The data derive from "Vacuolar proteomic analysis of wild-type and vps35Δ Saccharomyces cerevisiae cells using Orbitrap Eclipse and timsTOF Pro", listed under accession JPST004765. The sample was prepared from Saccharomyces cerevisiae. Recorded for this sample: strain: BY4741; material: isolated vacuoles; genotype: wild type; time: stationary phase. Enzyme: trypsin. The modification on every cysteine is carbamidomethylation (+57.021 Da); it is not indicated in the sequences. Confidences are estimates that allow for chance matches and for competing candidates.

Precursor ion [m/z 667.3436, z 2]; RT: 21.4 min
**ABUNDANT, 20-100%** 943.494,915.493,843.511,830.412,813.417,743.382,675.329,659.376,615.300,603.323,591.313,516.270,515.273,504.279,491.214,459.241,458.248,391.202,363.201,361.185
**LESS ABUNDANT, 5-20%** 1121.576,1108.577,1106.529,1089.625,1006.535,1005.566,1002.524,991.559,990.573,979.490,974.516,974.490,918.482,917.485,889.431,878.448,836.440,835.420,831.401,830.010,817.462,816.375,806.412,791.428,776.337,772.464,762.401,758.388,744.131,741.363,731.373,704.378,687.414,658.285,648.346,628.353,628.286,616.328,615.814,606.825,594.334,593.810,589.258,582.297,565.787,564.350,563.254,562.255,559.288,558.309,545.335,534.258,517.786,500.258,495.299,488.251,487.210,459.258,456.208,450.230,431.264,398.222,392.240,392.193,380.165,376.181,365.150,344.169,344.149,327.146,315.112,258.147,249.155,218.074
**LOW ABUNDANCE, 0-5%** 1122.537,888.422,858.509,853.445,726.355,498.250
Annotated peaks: y3 = 458.25 | y4 = 515.27 | y5 = 628.35 | y6 = 743.38 | y7 = 830.41 | y8 = 943.49 | b4 = 391.20 | b5 = 504.28 | b6 = 591.31 | y2-NH3 = 344.17 | y4-NH3 = 498.25 | y6-NH3 = 726.36 | a4 = 363.20
Proposed peptides:
1) GGLYLSDIGPWR	90%
PTMs: none
Molecular formula: C62H92N16O17
Precursor mass error: -7.5 ppm
Backbone bonds with an ion: 6 of 11
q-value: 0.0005